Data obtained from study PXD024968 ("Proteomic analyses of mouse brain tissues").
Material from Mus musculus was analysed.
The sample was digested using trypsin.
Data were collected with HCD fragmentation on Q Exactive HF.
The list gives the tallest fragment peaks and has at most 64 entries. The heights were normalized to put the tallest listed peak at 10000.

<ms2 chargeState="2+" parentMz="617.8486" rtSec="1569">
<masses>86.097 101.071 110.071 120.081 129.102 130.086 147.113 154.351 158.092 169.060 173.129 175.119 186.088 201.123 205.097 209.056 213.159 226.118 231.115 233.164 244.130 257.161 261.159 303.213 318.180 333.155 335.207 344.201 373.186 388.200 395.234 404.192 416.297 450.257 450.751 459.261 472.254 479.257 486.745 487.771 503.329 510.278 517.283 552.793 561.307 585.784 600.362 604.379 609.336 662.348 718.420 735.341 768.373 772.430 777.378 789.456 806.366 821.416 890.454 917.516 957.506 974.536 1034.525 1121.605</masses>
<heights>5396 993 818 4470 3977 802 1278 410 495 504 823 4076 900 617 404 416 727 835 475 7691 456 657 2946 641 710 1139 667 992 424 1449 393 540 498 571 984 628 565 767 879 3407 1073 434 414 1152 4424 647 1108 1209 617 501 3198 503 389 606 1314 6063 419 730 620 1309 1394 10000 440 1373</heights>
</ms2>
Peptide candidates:
1) IFGQANTSLKR (confidence 99%)
Elemental formula: C54H91N17O16
Theoretical neutral mass: 1233.6830 Da
Error: -0.3 ppm
Explained intensity: 75%
Bond coverage: 10 of 10
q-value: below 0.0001
Taxon: Mus musculus
Observed mass: 1233.683 Da
Ions assigned: 175.119 = y1 | 303.213 = y2 | 416.297 = y3 | 503.329 = y4 | 604.379 = y5 | 718.420 = y6 | 789.456 = y7 | 395.234 = y7++ | 917.516 = y8 | 459.261 = y8++ | 974.536 = y9 | 487.771 = y9++ | 1121.605 = y10 | 561.307 = y10++ | 261.159 = b2 | 318.180 = b3 | 158.092 = y1-NH3 | 772.430 = y7-NH3 | 450.257 = y8-H2O++ | 450.751 = y8-NH3++ | 957.506 = y9-NH3 | 479.257 = y9-NH3++ | 552.793 = y10-NH3++ | 233.164 = a2 | 609.336 = prec-NH3++ | 173.129 = int SL-CO | 186.088 = int GQ | 201.123 = int SL | 205.097 = int FG | 333.155 = int FGQ | 404.192 = int FGQA | 86.097 = imm. L/I | 101.071 = imm. Q | 120.081 = imm. F